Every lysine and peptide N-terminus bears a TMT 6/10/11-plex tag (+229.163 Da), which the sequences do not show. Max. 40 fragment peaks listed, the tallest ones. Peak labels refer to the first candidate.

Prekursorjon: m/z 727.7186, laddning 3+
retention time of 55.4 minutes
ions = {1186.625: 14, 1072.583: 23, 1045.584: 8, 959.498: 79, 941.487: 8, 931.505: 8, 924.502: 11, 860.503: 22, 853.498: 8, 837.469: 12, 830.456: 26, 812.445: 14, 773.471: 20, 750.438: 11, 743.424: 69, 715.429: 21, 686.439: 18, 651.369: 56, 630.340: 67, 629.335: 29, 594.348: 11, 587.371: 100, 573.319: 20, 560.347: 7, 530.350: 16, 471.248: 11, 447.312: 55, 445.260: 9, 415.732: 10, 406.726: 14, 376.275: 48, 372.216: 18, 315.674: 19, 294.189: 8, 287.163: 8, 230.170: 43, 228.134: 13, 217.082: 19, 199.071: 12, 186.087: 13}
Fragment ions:
376.275 → y1 +K
447.312 → y2 +A
594.348 → y3 +M(+15.99)
651.369 → y4 +G
750.438 → y5 +V
837.469 → y6 +S
924.502 → y7 +S
445.260 → b2 +TN
573.319 → b3 +Q
630.340 → b4 +G
743.424 → b5 +I
830.456 → b6 +S
959.498 → b7 +E
1072.583 → b8 +L
1186.625 → b9 +N
530.350 → y3-64
587.371 → y4-64
686.439 → y5-64
773.471 → y6-64
860.503 → y7-64
1045.584 → y9-64
812.445 → b6-18
941.487 → b7-18
715.429 → a5
931.505 → a7
186.087 → internal QG
199.071 → internal SE-18
217.082 → internal SE
228.134 → internal LN
230.170 → cleaved tag
Match: TNQGISELNASSVGM(+15.99)AK (almost certain)
Monoisotopic mass: 2180.1513 Da | Species: Equus caballus | Observed mass: 2180.134 Da

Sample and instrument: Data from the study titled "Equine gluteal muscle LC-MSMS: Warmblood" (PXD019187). Sample species: Equus caballus. Sample details: strain: Warmblood; material: gluteus medius muscle; mixed groups: myofibrillar myopathy and control horses in one TMT10 set; extract: RIPA buffer protein extract, tryptic peptides. Protease used: trypsin. Data were collected on Q Exactive HF.